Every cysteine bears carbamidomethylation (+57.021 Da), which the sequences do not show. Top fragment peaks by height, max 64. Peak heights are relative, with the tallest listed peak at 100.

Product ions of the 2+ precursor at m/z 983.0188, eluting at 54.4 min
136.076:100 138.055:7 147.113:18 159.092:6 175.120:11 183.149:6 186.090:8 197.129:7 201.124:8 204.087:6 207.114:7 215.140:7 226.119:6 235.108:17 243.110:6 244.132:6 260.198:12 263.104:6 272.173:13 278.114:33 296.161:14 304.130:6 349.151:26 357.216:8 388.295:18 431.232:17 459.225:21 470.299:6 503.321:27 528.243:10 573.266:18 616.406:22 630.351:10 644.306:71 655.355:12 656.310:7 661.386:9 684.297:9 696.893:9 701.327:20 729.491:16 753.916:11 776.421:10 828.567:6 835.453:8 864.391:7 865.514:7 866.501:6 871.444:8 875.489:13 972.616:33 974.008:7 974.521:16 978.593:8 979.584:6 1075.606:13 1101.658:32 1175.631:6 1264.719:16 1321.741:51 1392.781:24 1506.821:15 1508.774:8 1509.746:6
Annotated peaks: 147.113 (y1+); 260.198 (y2+); 388.295 (y3+); 503.321 (y4+); 616.406 (y5+); 729.491 (y6+); 828.567 (y7+); 972.616 (y9+); 1101.658 (y10+); 1264.719 (y11+); 1321.741 (y12+); 1392.781 (y13+); 696.893 (y13++); 1506.821 (y14+); 753.916 (y14++); 835.453 (y15++); 296.161 (b3+); 459.225 (b4+); 573.266 (b5+); 644.306 (b6+); 701.327 (b7+); 864.391 (b8+); 207.114 (b2-H2O+); 684.297 (b7-NH3+); 197.129 (a2+); 431.232 (a4+); 186.090 (int(NA)); 235.108 (int(AY)); 243.110 (int(NAG)); 244.132 (int(DK)); 278.114 (int(YN)); 349.151 (int(AYN)); 357.216 (int(IDK)); 470.299 (int(IIDK)); 136.076 (imm. Y)
Assignment: (pyro)-QIAYNAGYEGSVIIDKLK
Confidence in the match: 99%
Molecular formula: C90H141N21O28
Monoisotopic mass: 1964.0255 Da
Backbone bonds with an ion: 14 of 17
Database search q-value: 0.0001
Residues the ladder does not order: Q1-A3, G10-S11

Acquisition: The peptides come from proteins digested with trypsin.